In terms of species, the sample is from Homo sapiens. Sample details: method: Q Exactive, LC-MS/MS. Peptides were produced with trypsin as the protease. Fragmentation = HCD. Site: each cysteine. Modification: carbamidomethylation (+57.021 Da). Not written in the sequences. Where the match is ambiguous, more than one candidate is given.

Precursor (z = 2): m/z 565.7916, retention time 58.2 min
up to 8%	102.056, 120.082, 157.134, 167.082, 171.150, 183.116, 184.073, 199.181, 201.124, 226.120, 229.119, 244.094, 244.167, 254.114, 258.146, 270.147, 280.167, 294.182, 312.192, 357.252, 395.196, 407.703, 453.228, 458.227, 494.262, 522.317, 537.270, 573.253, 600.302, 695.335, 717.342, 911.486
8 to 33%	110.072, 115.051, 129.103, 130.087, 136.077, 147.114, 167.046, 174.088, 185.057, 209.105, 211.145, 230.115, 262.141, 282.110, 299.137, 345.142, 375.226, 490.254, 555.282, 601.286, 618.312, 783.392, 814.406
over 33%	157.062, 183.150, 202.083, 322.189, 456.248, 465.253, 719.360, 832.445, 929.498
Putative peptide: SNPLTQDLDK (0.99)
Modified residues: none
Chemical formula: C47H79N13O19
Measured neutral mass: 1129.569 Da
Stretches of unproven order: S1-N2
Fragment annotation: 129.103: y_1-H2O; 130.087: y_1-NH3; 147.114: y_1; 174.088: a_2; 183.150: int PL-CO; 184.073: b_2-H2O; 185.057: b_2-NH3; 201.124: int DL-CO; 202.083: b_2; 211.145: int PL; 229.119: int DL; 230.115: int TQ; 244.094: int QD; 262.141: y_2; 282.110: b_3-NH3; 294.182: int PLT-H2O; 299.137: b_3; 312.192: int PLT; 345.142: int TQD; 375.226: y_3; 395.196: b_4-NH3; 456.248: y_8-H2O^2+; 458.227: int LTQD; 465.253: y_8^2+; 490.254: y_4; 555.282: int PLTQD; 600.302: y_5-H2O; 601.286: y_5-NH3; 618.312: y_5; 719.360: y_6; 832.445: y_7; 911.486: y_8-H2O; 929.498: y_8